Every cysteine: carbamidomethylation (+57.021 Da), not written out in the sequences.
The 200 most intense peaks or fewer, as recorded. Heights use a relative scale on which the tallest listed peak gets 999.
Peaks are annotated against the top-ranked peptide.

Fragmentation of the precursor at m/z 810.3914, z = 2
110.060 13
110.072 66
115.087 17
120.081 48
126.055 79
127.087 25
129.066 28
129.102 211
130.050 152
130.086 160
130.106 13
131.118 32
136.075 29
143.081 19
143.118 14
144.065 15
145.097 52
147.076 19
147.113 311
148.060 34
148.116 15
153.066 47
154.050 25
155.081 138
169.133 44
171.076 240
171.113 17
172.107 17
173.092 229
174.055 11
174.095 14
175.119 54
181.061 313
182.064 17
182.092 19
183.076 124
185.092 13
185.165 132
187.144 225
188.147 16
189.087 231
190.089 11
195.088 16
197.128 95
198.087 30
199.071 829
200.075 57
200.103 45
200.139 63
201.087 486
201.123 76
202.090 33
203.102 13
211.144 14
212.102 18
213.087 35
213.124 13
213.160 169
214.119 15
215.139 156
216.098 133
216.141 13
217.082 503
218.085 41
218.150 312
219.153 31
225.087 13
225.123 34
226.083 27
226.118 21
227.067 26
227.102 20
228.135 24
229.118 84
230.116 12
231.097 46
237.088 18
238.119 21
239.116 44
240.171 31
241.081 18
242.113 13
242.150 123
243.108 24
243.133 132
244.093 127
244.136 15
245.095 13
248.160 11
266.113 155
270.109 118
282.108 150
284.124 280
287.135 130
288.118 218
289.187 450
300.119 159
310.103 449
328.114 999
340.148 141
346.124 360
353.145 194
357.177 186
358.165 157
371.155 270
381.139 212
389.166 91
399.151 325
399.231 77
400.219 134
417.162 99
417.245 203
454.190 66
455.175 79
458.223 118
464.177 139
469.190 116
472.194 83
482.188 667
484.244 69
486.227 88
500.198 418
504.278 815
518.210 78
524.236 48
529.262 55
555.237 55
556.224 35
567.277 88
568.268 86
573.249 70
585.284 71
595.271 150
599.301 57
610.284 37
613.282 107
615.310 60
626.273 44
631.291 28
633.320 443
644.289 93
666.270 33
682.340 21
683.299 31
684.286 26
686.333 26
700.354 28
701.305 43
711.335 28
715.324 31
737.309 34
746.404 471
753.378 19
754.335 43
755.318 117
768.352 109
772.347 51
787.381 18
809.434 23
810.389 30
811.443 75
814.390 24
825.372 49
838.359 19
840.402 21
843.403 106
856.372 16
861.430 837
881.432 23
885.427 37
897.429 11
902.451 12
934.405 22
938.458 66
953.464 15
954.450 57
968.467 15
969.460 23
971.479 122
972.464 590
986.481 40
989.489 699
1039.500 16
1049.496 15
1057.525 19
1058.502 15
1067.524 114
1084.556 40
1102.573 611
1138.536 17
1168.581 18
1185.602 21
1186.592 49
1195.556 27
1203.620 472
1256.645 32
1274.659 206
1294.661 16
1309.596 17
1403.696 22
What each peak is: 147.113 y1, 218.150 y2, 289.187 y3, 417.245 y4, 504.278 y5, 633.320 y6, 746.404 y7, 861.430 y8, 989.489 y9, 1102.573 y10, 1203.620 y11, 1274.659 y12, 1403.696 y13, 217.082 b2, 346.124 b3, 417.162 b4, 518.210 b5, 631.291 b6, 129.102 y1-H2O, 130.086 y1-NH3, 200.139 y2-H2O, 201.123 y2-NH3, 400.219 y4-NH3, 615.310 y6-H2O, 971.479 y9-H2O, 972.464 y9-NH3, 1084.556 y10-H2O, 1185.602 y11-H2O, 1186.592 y11-NH3, 1256.645 y12-H2O, 199.071 b2-H2O, 328.114 b3-H2O, 399.151 b4-H2O, 500.198 b5-H2O, 613.282 b6-H2O, 856.372 b8-H2O, 969.460 b9-H2O, 189.087 a2, 389.166 a4, 810.389 precursor^2+, 115.087 int(AA-CO), 143.081 int(AA), 145.097 int(AT-CO), 155.081 int(AT-H2O), 172.107 int(QA-CO), 173.092 int(AT), 183.076 int(EA-H2O), 187.144 int(TL-CO), 197.128 int(TL-H2O), 198.087 int(SQ-H2O), 200.103 int(QA), 201.087 int(EA), 215.139 int(TL), 216.098 int(SQ), 225.123 int(LE-H2O), 229.118 int(DL), 242.150 int(LQ), 243.133 int(LE), 244.093 int(QD), 270.109 int(SEA-H2O), 287.135 int(SQA), 288.118 int(SEA), 357.177 int(LQD), 458.223 int(TLQD), 130.106 y1-H2O 13C, 148.116 y1 13C, 174.095 int(AT) 13C, 188.147 int(TL-CO) 13C, 190.089 a2 13C, 200.075 b2-H2O 13C, 202.090 int(EA) 13C, 216.141 int(TL) 13C, 218.085 b2 13C, 219.153 y2 13C, 244.136 int(LE) 13C, 245.095 int(QD) 13C
Sequence: ESEATLQDLESQAAK
Probability correct: 0.99
Chemical formula: C66H110N18O29
Error: -0.2 ppm
Explained intensity: 65%
Cleavages seen: 13 of 14
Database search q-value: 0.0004
Residues the ladder does not order: E1-S2

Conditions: The study covers Spodoptera frugiperda and Trichoplusia ni. The sample: strain: Sf21; material: cells; extract: tryptic peptides, high pH reversed-phase prefractionated; method: MaxQuant Andromeda peak list, HCD FTMS. The protein sample was treated with trypsin for digestion. Note that fragments of known charge are reported as if singly charged.